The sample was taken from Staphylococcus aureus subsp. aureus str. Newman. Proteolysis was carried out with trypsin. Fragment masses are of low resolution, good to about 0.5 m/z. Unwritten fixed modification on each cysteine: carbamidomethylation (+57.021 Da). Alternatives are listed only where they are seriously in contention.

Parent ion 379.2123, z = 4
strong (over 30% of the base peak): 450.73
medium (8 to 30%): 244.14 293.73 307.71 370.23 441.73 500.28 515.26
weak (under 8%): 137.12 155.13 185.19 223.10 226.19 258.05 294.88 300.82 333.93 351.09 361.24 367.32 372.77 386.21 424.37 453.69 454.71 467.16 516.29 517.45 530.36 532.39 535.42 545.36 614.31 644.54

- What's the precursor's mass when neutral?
  Taking the proton mass 1.00728 off the m/z and then multiplying by 4 gives 1512.820 Da.

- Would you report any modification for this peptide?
  Affirmative: a heavy SILAC label on K11 and a heavy SILAC label on R12.

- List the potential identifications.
  IQCIVEAEHLK[Label:13C(6)15N(2)]R[Label:13C(6)15N(4)] - 99%

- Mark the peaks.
  386.21 (y_6^2) | 450.73 (y_7^2) | 500.28 (y_8^2) | 515.26 (b_4) | 614.31 (b_5) | 307.71 (b_5^2) | 441.73 (y_7-18^2) | 516.29 (b_4 iso1)

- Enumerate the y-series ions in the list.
  y6, y7 and y8.

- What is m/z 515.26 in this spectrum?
  What appears at m/z 515.26 is b_4, namely the first 4 residues (IQCI), charge 1+.